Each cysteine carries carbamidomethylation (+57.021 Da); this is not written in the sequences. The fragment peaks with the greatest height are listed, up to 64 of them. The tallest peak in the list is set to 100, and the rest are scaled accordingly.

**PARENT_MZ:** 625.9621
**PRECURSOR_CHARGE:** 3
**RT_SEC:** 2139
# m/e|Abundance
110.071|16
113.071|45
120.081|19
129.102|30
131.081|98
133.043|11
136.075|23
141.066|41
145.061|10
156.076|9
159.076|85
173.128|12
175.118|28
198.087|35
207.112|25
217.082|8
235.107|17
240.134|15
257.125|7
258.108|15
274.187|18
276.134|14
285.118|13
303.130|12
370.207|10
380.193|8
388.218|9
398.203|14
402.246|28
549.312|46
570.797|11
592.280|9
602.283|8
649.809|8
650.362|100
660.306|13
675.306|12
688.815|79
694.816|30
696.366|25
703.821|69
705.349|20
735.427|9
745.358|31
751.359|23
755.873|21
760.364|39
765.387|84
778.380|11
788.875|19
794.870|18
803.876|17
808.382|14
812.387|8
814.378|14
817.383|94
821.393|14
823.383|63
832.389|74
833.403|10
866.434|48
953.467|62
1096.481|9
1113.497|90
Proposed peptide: AYMTGPDHGIHPLAN[Ammonia-loss]GGGK
Confidence: 30%
Competing matches: none found
Neutral mass: 1874.864 Da
Peaks accounted for:
  110.07 imm(H)
  129.10 y_1-H2O
  131.08 y_3++
  136.08 imm(Y)
  207.11 a_2
  235.11 b_2
  570.80 y_12++
  602.28 y_18+++
  696.37 y_8
  705.35 y_15++
  755.87 y_16++
  812.39 y_17-H2O++
  821.39 y_17++

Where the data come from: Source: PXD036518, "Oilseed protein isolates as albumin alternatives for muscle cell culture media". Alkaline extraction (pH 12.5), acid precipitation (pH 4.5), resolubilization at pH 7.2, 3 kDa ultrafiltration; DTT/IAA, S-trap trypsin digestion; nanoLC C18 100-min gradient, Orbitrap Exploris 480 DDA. Experimental condition: organism: Brassica napus; material: rapeseed protein isolate; extract: alkaline extraction, acid precipitation, soluble at pH 7.2, ultrafiltration 3 kDa. The digest was prepared with trypsin. Spectra were acquired by HCD fragmentation; the instrument was Orbitrap Exploris 480.